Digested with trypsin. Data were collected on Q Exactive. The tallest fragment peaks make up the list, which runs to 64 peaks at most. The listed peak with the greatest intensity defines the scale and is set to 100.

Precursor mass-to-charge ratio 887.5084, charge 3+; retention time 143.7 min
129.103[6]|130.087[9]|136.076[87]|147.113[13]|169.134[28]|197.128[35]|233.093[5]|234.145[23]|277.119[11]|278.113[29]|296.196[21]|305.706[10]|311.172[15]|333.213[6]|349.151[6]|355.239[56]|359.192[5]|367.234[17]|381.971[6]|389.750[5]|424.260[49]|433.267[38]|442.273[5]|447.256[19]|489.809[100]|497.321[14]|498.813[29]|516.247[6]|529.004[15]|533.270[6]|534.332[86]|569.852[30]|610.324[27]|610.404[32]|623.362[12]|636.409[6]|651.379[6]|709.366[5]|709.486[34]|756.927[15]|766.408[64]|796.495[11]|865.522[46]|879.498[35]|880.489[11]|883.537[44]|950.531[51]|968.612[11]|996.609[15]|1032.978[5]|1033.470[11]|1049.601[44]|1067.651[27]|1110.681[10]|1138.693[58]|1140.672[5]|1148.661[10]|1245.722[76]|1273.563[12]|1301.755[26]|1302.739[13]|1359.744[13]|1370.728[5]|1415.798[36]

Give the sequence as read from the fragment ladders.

The uncharged mass of the precursor at m/z 887.5084 (3+) is 2659.503 Da.

y ladder (C-terminus first), start = water + proton (19.018):
y1 147.113: +128.095 = K
y2 234.145: +87.032 = S
y3 333.213: +99.068 = V
y4 447.256: +114.043 = N
y5 610.324: +163.068 = Y
y ion 766.408: +156.084 = a gap, perhaps R, or G + V
y ion 879.498: +113.090 = L/I
y ion 950.531: +71.033 = A
y ion 1049.601: +99.070 = V
y ion 1148.661: +99.060 = V
y ion 1245.722: +97.061 = P
The gap from the last y ion to the whole peptide (MH+) is 1414.79, which corresponds to a gap of unknown composition

Take a proton (1.007) as the start and read the b series from the N-terminus:
b ion 497.321: +496.314 = a gap of unknown composition
b ion 610.404: +113.083 = L/I
b ion 796.495: +186.091 = a gap, perhaps W, or S + V
b ion 883.537: +87.042 = S
b ion 996.609: +113.072 = L/I
b ion 1067.651: +71.042 = A
b ion 1138.693: +71.042 = A
b ion 1301.755: +163.062 = Y
b ion 1415.798: +114.043 = N

These steps get as far as {496.314}L{186.091}SLAAYNPVVAL{156.084}YNVSK, leaving the gaps open. Leu and Ile weigh the same, so both are written L.

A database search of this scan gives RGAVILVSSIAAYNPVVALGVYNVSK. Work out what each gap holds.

- RGAVI: calculated 496.312, observed 496.314
- VS: calculated 186.100, observed 186.091
- GV: calculated 156.090, observed 156.084
Total: 2659.506 Da calculated, 2659.503 Da from the precursor.

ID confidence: confident
Assignments: 489.809: b10-H2O++ | 136.076: Imm-Y | 534.332: b11++ | 1245.722: y12+ | 766.408: y7+ | 1138.693: b12+ | 355.239: b7++ | 950.531: y9+ | 865.522: b9-H2O+ | 883.537: b9+ | 1049.601: y10+ | 433.267: b9-H2O++ | 1415.798: b14+ | 879.498: y8+ | 197.128: int(PV) | 610.404: b6+ | 569.852: b12++ | 278.113: int(YN) | 498.813: b10++ | 169.134: int(PV-CO) | 610.324: y5+ | 1067.651: b11+ | 1301.755: b13+ | 234.145: y2+ | 296.196: int(PVV) | 447.256: y4+ | 367.234: int(PVVA) | 996.609: b10+ | 756.927: b15++ | 311.172: int(NPV) | 497.321: b5+ | 147.113: y1+ | 623.362: y12++ | 880.489: y17-H2O++ | 796.495: b8+ | 1148.661: y11+ | 305.706: b6++ | 130.087: y1-NH3+ | 129.103: y1-H2O+ | 333.213: y3+ | 651.379: b13++ | 349.151: int(AYN) | 389.750: b8-H2O++ | 359.192: int(SSIA) | 442.273: b9++